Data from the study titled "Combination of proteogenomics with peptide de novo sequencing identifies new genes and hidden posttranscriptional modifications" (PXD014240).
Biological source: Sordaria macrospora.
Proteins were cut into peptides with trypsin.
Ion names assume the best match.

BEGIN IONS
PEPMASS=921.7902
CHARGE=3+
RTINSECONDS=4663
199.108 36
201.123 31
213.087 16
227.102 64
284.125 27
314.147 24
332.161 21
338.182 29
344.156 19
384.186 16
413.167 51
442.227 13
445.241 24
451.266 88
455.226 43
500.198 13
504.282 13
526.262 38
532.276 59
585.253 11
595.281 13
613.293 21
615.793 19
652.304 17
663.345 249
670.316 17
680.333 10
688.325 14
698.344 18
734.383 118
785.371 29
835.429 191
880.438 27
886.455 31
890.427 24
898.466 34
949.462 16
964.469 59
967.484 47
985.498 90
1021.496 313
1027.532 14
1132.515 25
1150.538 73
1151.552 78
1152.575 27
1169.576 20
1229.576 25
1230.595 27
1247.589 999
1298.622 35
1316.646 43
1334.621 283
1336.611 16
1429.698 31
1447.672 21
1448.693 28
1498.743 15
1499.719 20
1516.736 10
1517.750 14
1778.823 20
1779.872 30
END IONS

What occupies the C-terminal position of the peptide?
Residue: arginine (R).

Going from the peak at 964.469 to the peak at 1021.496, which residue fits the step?
Gap 57.027: glycine (G), residue mass 57.021.

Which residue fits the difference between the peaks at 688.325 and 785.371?
Here the gap is 97.046, a match for proline (P) with its residue mass of 97.053.

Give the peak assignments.
y2 +YR 338.182; y3 +I 451.266; y5 +PD 663.345; y6 +A 734.383; y7 +T 835.429; y8 +E 964.469; y9 +G 1021.496; y10 +E 1150.538; y11 +P 1247.589; y12 +S 1334.621; b2 +SI 201.123; b9 688.325; b10 +P 785.371; b11 +L 898.466; b12 +S 985.498; b14 +PS 1169.576; b15 +F 1316.646; y10-H2O 1132.515; y11-H2O 1229.576; y13-H2O 1429.698; b5-H2O 384.186; b6-H2O 455.226; b7-H2O 526.262; b8-H2O 613.293; b9-H2O 670.316; b12-H2O 967.484; b17-H2O 1498.743; internal PE-CO 199.108; internal PD 213.087; internal PE 227.102; internal PEG 284.125; internal PSF 332.161; internal PEGE 413.167; internal PSFL 445.241; internal PSFLS 532.276; internal PEGETA 585.253

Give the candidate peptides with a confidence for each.
1. SISGGAASGPLSPSFLSPEGETAPDIYR 99%

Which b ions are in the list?
b2, b9, b10, b11, b12, b14 and b15.

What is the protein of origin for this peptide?
M protein repeat protein (SMACR_04017, A0A8S8ZKF5), residues 131 to 158.